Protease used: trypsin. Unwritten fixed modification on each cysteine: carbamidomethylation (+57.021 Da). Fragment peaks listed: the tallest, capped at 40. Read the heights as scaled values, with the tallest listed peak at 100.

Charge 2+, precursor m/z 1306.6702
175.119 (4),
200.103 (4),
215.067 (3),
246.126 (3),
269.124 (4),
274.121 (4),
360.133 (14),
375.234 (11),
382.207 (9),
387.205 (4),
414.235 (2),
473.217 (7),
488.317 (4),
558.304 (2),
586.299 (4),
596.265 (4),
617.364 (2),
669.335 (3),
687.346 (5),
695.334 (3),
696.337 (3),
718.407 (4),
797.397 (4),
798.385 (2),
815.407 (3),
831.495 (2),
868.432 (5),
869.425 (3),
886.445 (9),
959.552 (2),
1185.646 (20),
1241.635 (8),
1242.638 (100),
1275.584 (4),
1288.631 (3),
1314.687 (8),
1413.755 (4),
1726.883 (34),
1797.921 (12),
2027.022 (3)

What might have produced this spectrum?
AQCILTQAPSEVEPEQLTELSLR - high, 99%

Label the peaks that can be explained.
y15 = 1726.883; y10 = 1185.646; b3 = 360.133; y16 = 1797.921; y3 = 375.234; b8 = 886.445; y11 = 1314.687; b4 = 473.217; b6 = 687.346; b8-H2O = 868.432; y6 = 718.407; y12 = 1413.755; internal-CI = 274.121; y1 = 175.119; b2 = 200.103; y4 = 488.317; b7-H2O = 797.397; internal-CIL = 387.205; b5 = 586.299; b8-NH3 = 869.425; y18 = 2027.022; internal-CI-CO = 246.126; b6-H2O = 669.335; b7 = 815.407; internal-LTQA = 414.235; a5 = 558.304; y8 = 959.552; b7-NH3 = 798.385; y5 = 617.364; y7 = 831.495

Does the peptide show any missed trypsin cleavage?
No.

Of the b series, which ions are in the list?
b2, b3, b4, b5, b6, b7 and b8.